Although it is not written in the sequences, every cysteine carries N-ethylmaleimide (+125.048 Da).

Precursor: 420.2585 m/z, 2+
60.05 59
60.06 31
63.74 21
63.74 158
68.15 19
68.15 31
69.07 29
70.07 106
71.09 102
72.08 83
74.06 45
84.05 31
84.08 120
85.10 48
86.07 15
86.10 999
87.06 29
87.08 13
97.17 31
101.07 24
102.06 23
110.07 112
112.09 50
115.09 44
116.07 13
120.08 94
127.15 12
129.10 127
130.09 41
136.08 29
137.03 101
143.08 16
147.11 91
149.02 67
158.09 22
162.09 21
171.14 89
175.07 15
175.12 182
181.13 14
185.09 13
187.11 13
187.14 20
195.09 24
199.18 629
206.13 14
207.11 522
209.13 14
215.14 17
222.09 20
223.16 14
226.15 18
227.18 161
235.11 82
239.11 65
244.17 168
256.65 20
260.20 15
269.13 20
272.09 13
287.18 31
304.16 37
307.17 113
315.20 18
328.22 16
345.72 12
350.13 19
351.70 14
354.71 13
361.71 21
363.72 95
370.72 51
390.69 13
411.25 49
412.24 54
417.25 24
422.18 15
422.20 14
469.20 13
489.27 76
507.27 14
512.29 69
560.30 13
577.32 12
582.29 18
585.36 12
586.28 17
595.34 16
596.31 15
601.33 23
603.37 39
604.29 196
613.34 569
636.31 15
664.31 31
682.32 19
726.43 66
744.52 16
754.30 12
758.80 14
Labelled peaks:
immonium L/I	86.10
a2	199.18
y5	613.34
y1	175.12
b2	227.18
y5²⁺	307.17
immonium H	110.07
y6²⁺	363.72
immonium V	72.08
y4	512.29
y6	726.43
int. TH	239.11
immonium R-NH3	112.09
y3	411.25
immonium T	74.06
y1-NH3	158.09
y4²⁺	256.65
int. IT-CO	187.14
int. IT	215.14
y5-H2O	595.34
b3	328.22
y5-NH3	596.31
y6-H2O²⁺	354.71
First choice: IITTHVR (0.95)
PTMs: none; Theoretical neutral mass: 838.5025 Da; Precursor mass error: -0.0 ppm; Share of listed intensity explained: 50%; Bond coverage: 5 of 6; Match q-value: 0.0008; Protein's organism: Drosophila melanogaster
Probable co-eluting peptide: SFDSSAPK (2+, m/z 419.70): y1 147.11, b2 235.11, y2 244.17, y3 315.20, b3 350.13, y5 489.27, y6 604.29

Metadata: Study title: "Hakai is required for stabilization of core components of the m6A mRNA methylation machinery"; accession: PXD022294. This one is from Drosophila melanogaster. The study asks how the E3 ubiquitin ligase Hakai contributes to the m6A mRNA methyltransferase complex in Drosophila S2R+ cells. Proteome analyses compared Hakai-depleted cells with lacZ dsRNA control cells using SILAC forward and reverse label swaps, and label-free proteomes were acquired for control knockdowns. Sample details: strain: S2R+; material: cells; genotype: control knockdown (lacZ dsRNA). The digestion used trypsin. Instrument: Q Exactive Plus, HCD.